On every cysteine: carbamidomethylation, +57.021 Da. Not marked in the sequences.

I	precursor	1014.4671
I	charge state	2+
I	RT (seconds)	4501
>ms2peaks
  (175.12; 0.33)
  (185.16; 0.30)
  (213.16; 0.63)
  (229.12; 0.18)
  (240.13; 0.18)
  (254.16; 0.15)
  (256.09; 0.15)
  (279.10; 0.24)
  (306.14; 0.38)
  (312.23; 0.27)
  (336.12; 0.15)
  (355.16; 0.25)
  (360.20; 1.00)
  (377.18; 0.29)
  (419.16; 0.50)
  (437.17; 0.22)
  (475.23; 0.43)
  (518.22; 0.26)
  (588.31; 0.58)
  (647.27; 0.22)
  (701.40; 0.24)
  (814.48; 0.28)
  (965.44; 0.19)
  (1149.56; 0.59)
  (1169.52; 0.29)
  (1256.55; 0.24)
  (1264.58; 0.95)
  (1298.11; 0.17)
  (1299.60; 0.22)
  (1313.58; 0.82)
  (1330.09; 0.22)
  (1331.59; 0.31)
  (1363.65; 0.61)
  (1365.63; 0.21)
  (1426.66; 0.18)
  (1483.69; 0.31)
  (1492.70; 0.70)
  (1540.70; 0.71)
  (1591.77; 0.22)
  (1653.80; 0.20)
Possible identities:
1) YDGTVEVDGM[+31.9898]DLILDGQR	0.85
2) something unlisted	0.15
Mods: dioxidation on M10 | Formula: C84H134N22O34S | Monoisotopic mass: 2026.9154 Da | Error: +2.1 ppm | Intensity explained: 54% | Bond coverage: 13 of 17 | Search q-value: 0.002 | Protein match: Glyceraldehyde-3-phosphate dehydrogenase (GAP, D7FSU9) | Protein positions: 97-114 | Organism: Ectocarpus siliculosus | Precursor neutral mass: 2026.920 Da | Order not fixed by the main ion series: Y1-D2, G9-D11, G16-Q17
Peak assignments:
  175.12 y1+
  229.12 int. VE
  279.10 b2+
  336.12 b3+
  360.20 y3+
  419.16 b4-H2O+
  437.17 b4+
  475.23 y4+
  518.22 b5-H2O+
  588.31 y5+
  647.27 b6-H2O+
  701.40 y6+
  814.48 y7+
  1149.56 y10+
  1264.58 y11+
  1363.65 y12+
  1492.70 y13+
  1591.77 y14+

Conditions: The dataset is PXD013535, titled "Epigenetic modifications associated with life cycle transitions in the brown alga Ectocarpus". Sample origin: Ectocarpus siliculosus. Experimental condition: strain: Ec32; material: histones from isolated nuclei; extract: acid-extracted histones, SDS-PAGE gel band, protease digest. Enzyme used for proteolysis: trypsin. Fragmentation: HCD; instrument: Q Exactive HF-X.